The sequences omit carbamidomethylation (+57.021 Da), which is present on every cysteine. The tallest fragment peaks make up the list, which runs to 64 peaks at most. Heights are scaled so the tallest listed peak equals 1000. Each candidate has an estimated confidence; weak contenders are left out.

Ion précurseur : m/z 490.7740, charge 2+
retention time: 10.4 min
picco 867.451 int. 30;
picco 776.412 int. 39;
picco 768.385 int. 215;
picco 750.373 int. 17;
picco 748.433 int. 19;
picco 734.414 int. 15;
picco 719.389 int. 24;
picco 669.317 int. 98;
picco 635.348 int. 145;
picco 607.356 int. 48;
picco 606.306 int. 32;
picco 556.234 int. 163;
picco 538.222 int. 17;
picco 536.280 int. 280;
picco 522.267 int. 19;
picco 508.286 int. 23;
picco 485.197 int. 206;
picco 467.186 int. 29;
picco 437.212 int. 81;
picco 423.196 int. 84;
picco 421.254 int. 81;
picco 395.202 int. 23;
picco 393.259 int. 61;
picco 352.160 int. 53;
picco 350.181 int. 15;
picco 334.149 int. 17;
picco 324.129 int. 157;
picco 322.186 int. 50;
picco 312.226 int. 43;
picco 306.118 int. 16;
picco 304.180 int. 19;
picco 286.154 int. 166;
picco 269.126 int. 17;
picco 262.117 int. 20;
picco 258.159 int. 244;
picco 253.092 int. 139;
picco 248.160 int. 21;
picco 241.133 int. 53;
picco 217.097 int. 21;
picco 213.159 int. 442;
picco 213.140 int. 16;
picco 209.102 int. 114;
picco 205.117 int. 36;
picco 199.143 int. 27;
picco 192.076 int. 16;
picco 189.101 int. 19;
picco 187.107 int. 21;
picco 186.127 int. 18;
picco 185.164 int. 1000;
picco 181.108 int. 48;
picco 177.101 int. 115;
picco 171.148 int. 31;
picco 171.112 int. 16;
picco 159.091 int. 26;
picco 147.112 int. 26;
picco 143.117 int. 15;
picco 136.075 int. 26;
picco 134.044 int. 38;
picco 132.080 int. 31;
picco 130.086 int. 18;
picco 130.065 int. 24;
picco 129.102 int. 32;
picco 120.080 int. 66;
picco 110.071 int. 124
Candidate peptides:
1. LVVIAHDVD, probability 0.99
Elemental formula: C44H73N11O14 | Bond coverage: 7 of 8 | Protein: Large ribosomal subunit protein eL8 (rpl7a, Q54ZD1) | Measured neutral mass: 979.533 Da | Order not shown by the fragments: H6-D7
Peak labels:
a2: 185.164
b2: 213.159
y7: 768.385
y4: 485.197
y5: 556.234
int(AHD): 324.129
int(HD): 253.092
immonium H: 110.071
int(AH): 209.102
y6: 669.317
int(AHDV): 423.196
int(IAHD): 437.212
int(VIAH): 421.254
int(HDV): 352.160
int(IAH): 322.186
int(AH-28): 181.108
b3: 312.226
y1: 134.044
int(VV-28): 171.148
y8: 867.451
y4-18: 467.186
int(VV): 199.143
b7: 748.433
y7-18: 750.373
y5-18: 538.222

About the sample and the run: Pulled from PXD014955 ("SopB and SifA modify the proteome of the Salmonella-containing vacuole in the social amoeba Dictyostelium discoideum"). The study covers Dictyostelium discoideum and Salmonella enterica subsp. enterica serovar Typhimurium str. 14028S. Recorded for this sample: fraction: gel slice 7. Peptides were generated by digestion with trypsin. Instrument: Q Exactive; fragmentation: HCD.